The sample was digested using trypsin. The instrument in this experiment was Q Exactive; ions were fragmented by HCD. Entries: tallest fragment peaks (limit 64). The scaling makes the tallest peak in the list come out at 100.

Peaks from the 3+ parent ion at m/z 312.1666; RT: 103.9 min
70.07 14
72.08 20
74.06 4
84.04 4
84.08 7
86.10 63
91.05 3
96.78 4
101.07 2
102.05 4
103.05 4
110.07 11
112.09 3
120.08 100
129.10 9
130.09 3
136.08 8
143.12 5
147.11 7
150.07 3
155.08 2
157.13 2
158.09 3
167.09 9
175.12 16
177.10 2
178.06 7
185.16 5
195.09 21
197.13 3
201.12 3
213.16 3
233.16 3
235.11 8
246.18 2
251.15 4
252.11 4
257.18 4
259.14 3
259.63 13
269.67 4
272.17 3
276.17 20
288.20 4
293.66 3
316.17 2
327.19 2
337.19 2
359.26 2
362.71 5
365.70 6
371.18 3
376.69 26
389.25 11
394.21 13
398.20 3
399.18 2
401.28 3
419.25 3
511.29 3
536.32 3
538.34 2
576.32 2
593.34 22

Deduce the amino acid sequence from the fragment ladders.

The neutral mass is 933.478 Da for the 3+ precursor at m/z 312.1666.

y series (read from the C-terminus; start 19.018, water plus a proton):
y1 175.12: +156.10 = R
y2 276.17: +101.05 = T
y3 389.25: +113.08 = L/I
y4 536.32: +147.07 = F
y5 593.34: +57.02 = G
From: last y ion; to: whole peptide (MH+); difference: 341.15 = a stretch that the mass alone does not identify

Putting the steps together: (341.15 Da)GFLTR. This is not a full sequence. I and L are not distinguished.

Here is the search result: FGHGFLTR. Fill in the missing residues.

FGH accounts for the 341.15 gap (calc. 341.149).
Peptide mass: 933.482 Da (calculated).

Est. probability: 0.99
Fragment matches:
F immonium 120.08
L/I immonium 86.10
y5 593.34
int GH 195.09
y2 276.17
y1 175.12
y7++ 394.21
y3 389.25
H immonium 110.07
int GH-CO 167.09
y6++ 365.70
T immonium 74.06
int GHG 252.11
y4 536.32
y2-NH3 259.14
y1-NH3 158.09
a4 371.18
R-NH3 immonium 112.09
b4 399.18
a2 177.10